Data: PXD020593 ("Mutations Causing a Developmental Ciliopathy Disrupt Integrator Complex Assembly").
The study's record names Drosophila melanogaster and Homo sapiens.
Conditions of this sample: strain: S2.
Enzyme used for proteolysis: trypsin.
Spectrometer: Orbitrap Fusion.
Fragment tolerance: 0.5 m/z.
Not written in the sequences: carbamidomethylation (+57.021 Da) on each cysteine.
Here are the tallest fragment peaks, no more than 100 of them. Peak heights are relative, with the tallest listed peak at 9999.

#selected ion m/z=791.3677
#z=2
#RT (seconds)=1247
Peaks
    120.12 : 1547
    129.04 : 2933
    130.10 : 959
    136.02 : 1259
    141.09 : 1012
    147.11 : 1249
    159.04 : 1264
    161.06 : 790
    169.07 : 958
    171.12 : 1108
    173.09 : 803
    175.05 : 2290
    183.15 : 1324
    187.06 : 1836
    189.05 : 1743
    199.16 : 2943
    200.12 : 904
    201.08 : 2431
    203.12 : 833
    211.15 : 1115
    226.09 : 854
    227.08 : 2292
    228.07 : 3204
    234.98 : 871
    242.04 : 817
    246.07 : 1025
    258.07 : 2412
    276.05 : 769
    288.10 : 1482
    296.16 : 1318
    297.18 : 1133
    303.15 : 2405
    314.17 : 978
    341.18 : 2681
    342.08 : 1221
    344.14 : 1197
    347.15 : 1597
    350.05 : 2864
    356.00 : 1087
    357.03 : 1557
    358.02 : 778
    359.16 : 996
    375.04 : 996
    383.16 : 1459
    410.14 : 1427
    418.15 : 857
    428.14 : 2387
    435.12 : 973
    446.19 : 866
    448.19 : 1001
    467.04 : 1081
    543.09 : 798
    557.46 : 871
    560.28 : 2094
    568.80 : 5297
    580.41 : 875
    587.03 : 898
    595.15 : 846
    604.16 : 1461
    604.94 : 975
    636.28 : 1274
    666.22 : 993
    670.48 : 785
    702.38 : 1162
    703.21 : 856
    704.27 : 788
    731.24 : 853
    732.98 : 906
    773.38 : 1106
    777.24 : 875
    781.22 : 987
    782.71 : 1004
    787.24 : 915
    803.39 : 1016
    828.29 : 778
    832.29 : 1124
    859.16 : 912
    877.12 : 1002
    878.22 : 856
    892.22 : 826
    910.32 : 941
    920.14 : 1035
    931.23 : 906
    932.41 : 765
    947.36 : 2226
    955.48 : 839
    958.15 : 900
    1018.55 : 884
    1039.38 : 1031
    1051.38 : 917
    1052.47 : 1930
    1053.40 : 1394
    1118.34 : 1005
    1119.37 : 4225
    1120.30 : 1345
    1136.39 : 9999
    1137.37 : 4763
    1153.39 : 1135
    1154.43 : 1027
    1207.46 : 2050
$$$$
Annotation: 120.12 is F immonium, 129.04 is y_1-H2O, 147.11 is y_1, 161.06 is a_2, 171.12 is b_2-H2O, 189.05 is b_2, 228.07 is b_3-H2O, 242.04 is y_2-H2O, 246.07 is b_3, 347.15 is y_3, 357.03 is b_4-H2O, 375.04 is b_4, 418.15 is a_5, 428.14 is b_5-H2O, 446.19 is b_5, 448.19 is y_4, 543.09 is b_6, 568.80 is y_10^2, 595.15 is y_5, 666.22 is y_6, 781.22 is y_7, 910.32 is y_8, 1039.38 is y_9, 1119.37 is y_10-NH3, 1120.30 is y_10-NH3 13C, 1136.39 is y_10, 1137.37 is y_10 13C, 1207.46 is y_11
Top candidate: STGEAPEEDAFTSLK - 99%
Mods: none; Formula: C67H104N16O28; Theoretical neutral mass: 1580.7206 Da; Explained intensity: 39%; Cleavages seen: 12 of 14; Species: Drosophila melanogaster; Observed mass: 1580.721 Da; Order not fixed by the main ion series: S1-T2, S13-L14